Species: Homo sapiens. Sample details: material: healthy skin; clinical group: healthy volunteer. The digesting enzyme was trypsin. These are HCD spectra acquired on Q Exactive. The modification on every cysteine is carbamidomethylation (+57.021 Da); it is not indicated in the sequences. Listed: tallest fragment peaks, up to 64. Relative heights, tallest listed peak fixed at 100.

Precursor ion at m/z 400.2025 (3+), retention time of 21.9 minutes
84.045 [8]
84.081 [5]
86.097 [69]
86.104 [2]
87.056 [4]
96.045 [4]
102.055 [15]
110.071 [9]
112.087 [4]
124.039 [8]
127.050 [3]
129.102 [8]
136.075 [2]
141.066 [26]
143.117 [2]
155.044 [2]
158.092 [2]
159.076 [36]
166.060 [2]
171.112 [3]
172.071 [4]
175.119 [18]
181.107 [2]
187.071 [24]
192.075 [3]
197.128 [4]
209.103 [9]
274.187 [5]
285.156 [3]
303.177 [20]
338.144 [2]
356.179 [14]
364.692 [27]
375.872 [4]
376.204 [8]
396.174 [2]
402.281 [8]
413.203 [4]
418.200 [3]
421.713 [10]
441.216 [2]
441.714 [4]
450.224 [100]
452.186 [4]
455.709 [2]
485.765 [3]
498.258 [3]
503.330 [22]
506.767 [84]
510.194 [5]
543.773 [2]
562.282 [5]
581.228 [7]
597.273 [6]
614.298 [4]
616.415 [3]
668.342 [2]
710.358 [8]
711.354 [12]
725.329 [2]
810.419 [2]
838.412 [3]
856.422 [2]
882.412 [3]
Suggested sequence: GEIGNPGRDGAR
Match probability: 0.99
PTMs: none; Formula: C47H79N19O18; Error: +0.5 ppm; Bonds covered: 7 of 11; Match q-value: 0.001; Species: Homo sapiens; Order not shown by the fragments: G1-E2, P6-R8, G10-A11
Ion assignments: 84.045 is imm E-H2O, 86.097 is imm L/I, 87.056 is imm N, 102.055 is imm E, 112.087 is imm R-NH3, 143.117 is internal-IG-CO, 158.092 is y1-NH3, 159.076 is a2, 171.112 is internal-IG, 172.071 is internal-GN, 175.119 is y1, 187.071 is b2, 285.156 is internal-IGN, 303.177 is y3, 356.179 is y7-NH3(2+), 364.692 is y7(2+), 413.203 is y8-NH3(2+), 418.200 is y4, 421.713 is y8(2+), 441.216 is y9-H2O(2+), 441.714 is y9-NH3(2+), 450.224 is y9(2+), 498.258 is y10-NH3(2+), 506.767 is y10(2+), 562.282 is y11-H2O(2+), 614.298 is y6-NH3, 711.354 is y7-NH3, 882.412 is y9-NH3
Apparently also in the isolation window: AHENEITKVR, 3+, precursor 399.55. Ions: 209.103 is b2, 274.187 is y2, 338.144 is b3, 402.281 is y3, 452.186 is b4, 503.330 is y4, 581.228 is b5, 616.415 is y5